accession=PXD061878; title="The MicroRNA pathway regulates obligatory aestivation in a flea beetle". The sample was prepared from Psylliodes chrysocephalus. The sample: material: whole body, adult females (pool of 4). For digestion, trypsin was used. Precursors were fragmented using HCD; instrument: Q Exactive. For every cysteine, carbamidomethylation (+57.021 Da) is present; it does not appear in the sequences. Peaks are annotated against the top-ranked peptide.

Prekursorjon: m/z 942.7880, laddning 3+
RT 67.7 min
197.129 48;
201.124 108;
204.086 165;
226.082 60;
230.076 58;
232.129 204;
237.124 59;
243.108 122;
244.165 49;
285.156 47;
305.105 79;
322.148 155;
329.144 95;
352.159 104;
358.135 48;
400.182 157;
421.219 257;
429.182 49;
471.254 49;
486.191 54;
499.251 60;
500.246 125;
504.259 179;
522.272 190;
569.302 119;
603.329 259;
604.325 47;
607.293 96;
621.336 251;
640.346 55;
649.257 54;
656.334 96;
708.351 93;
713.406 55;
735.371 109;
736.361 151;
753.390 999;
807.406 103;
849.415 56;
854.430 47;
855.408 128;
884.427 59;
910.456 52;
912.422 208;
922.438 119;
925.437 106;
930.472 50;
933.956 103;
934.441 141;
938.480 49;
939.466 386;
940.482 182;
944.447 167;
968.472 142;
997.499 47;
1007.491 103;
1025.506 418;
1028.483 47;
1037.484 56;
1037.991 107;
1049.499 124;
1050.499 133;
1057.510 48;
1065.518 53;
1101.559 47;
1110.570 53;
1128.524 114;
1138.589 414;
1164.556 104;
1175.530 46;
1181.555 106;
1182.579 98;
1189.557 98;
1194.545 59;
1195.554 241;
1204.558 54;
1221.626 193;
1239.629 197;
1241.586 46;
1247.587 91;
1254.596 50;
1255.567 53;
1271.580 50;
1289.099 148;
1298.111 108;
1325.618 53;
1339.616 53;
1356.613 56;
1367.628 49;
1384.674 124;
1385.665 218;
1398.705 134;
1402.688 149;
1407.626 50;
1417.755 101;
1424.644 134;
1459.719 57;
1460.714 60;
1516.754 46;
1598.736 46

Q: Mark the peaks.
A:
m/z 232.129: y2 +VN
m/z 569.302: y5 +HVT
m/z 656.334: y6 +S
m/z 753.390: y7 +P
m/z 939.466: y8 +W
m/z 1181.555: y10 +NQ
m/z 1367.628: y12 +GE
m/z 1424.644: y13 +G
m/z 1164.556: y20^2
m/z 285.156: b3 +GIN
m/z 400.182: b4 +D
m/z 499.251: b5 +V
m/z 912.422: b8 +EFH
m/z 1025.506: b9 +L
m/z 1138.589: b10 +I
m/z 1239.629: b11 +T
m/z 1402.688: b12 +Y
m/z 1459.719: b13 +G
m/z 1516.754: b14 +G
m/z 944.447: b17^2 +ENQ
m/z 1037.484: b18^2 +W
m/z 1247.587: b22^2
m/z 1298.111: b23^2 +T
m/z 735.371: y7-18
m/z 736.361: y7-17
m/z 922.438: y8-17
m/z 1049.499: y9-18
m/z 1050.499: y9-17
m/z 1407.626: y13-17
m/z 1007.491: b9-18
m/z 1221.626: b11-18
m/z 1384.674: b12-18
m/z 1385.665: b12-17
m/z 1028.483: b18-18^2
m/z 1189.557: b21-17^2
m/z 1289.099: b23-18^2
m/z 471.254: a5
m/z 884.427: a8
m/z 201.124: VT internal
m/z 230.076: ND internal
m/z 243.108: NQ internal
m/z 322.148: PSH internal
m/z 329.144: NDV internal
m/z 358.135: GGEN internal
m/z 421.219: PSHV internal
m/z 621.336: PSHVTV internal
m/z 1037.991: b18^2 iso1
m/z 1460.714: b13 iso1

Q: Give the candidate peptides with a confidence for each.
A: GINDVEFHLITYGGENQWPSHVTVN (very high, 99%)

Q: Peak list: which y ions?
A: y2, y5, y6, y7, y8, y10, y12, y13 and y20.

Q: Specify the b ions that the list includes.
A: b3, b4, b5, b8, b9, b10, b11, b12, b13, b14, b17, b18, b22 and b23.

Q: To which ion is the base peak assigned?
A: The peak at m/z 753.390 is the ion y7, which here means the last 7 residues (PSHVTVN), charge 1+.

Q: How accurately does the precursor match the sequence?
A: Theoretical m/z = 942.7876, thus error = +0.4 ppm.